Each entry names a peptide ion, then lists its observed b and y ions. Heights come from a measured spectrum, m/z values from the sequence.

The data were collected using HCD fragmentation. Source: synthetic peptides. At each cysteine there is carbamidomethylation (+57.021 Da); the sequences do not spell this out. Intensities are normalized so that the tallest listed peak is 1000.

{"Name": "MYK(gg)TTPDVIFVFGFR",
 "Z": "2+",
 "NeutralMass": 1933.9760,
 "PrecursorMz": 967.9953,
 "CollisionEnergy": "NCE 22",
 "msms": {"1409.713": [90, "b11"],"1398.742": [470, "y12"],"1310.645": [60, "b10"],"1297.694": [330, "y11"],"1196.646": [1000, "y10"],"1163.577": [70, "b9"],"1050.492": [90, "b8"],"902.475": [160, "y14++"],"885.498": [110, "y7"],"820.943": [560, "y13++"],"772.414": [140, "y6"],"739.344": [500, "b5"],"638.297": [150, "b4"],"625.346": [80, "y5"],"537.249": [490, "b3"],"526.277": [180, "y4"],"379.209": [100, "y3"]}}

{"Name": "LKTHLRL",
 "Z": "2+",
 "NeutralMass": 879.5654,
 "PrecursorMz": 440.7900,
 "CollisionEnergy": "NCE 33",
 "msms": {"767.489": [130, "y6"],"749.478": [10, "b6"],"639.394": [1000, "y5"],"538.346": [300, "y4"],"401.287": [110, "y3"],"384.248": [290, "y6++"],"375.243": [70, "b6++"],"343.234": [30, "b3"],"320.200": [140, "y5++"],"288.203": [50, "y2"],"269.677": [70, "y4++"],"242.186": [120, "b2"]}}

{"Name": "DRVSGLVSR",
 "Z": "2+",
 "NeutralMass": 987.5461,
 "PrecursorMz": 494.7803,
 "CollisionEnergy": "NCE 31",
 "msms": {"814.442": [70, "b8"],"727.410": [120, "b7"],"717.425": [220, "y7"],"628.341": [110, "b6"],"618.357": [220, "y6"],"531.325": [70, "y5"],"515.257": [20, "b5"],"474.303": [10, "y4"],"437.267": [1000, "y8++"],"361.219": [20, "y3"],"272.135": [60, "b2"],"262.151": [30, "y2"],"175.119": [140, "y1"]}}

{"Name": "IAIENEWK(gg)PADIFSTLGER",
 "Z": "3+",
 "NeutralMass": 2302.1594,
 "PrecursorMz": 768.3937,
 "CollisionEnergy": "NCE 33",
 "msms": {"1447.754": [60, "y12"],"1205.616": [1000, "y11"],"1108.563": [120, "y10"],"1098.558": [60, "b8"],"1037.526": [230, "y9"],"922.499": [220, "y8"],"856.420": [60, "b7"],"817.420": [30, "y13++"],"809.415": [610, "y7"],"724.381": [110, "y12++"],"691.341": [20, "b11++"],"670.341": [70, "b6"],"662.347": [480, "y6"],"603.312": [110, "y11++"],"598.309": [10, "b9++"],"575.315": [140, "y5"],"541.298": [20, "b5"],"474.267": [80, "y4"],"427.255": [40, "b4"],"405.211": [10, "y7++"],"361.183": [130, "y3"],"304.162": [20, "y2"],"298.213": [70, "b3"],"185.128": [300, "b2"],"181.095": [10, "y3++"],"175.119": [80, "y1"]}}

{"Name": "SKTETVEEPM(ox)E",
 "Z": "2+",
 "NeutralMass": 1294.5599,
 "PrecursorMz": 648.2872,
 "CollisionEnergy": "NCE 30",
 "msms": {"1148.514": [20, "b10"],"1001.479": [10, "b9"],"904.426": [230, "b8"],"775.383": [80, "b7"],"749.302": [10, "y6"],"650.234": [10, "y5"],"646.341": [110, "b6"],"574.761": [10, "b10++"],"547.272": [40, "b5"],"521.191": [40, "y4"],"501.243": [40, "b9++"],"452.717": [10, "b8++"],"446.225": [50, "b4"],"392.149": [1000, "y3"],"317.182": [20, "b3"],"295.096": [180, "y2"],"216.134": [120, "b2"],"148.060": [70, "y1"]}}

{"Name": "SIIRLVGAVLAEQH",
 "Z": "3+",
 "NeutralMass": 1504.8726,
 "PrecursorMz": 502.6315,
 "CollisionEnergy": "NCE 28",
 "msms": {"1022.672": [40, "b10"],"909.588": [670, "b9"],"824.426": [110, "y8"],"810.520": [940, "b8"],"767.405": [10, "y7"],"739.482": [170, "b7"],"696.367": [120, "y6"],"682.461": [110, "b6"],"653.385": [590, "y12++"],"597.299": [840, "y5"],"596.844": [50, "y11++"],"583.393": [90, "b5"],"511.840": [20, "b10++"],"484.215": [1000, "y4"],"470.309": [40, "b4"],"455.298": [80, "b9++"],"413.178": [230, "y3"],"405.763": [170, "b8++"],"370.245": [40, "b7++"],"348.687": [70, "y6++"],"341.734": [10, "b6++"],"299.153": [240, "y5++"],"292.200": [20, "b5++"],"284.135": [120, "y2"],"242.611": [30, "y4++"],"235.658": [10, "b4++"],"201.123": [110, "b2"],"156.077": [290, "y1"]}}

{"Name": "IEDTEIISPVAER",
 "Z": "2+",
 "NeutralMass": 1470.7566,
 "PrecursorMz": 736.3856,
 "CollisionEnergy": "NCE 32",
 "msms": {"1358.680": [60, "y12"],"1229.637": [340, "y11"],"1114.610": [160, "y10"],"1013.563": [290, "y9"],"884.520": [610, "y8"],"771.436": [1000, "y7"],"701.335": [90, "b6"],"658.352": [840, "y6"],"588.251": [220, "b5"],"571.320": [360, "y5"],"474.267": [10, "y4"],"459.209": [170, "b4"],"375.199": [60, "y3"],"358.161": [210, "b3"],"304.162": [20, "y2"],"243.134": [310, "b2"],"175.119": [200, "y1"]}}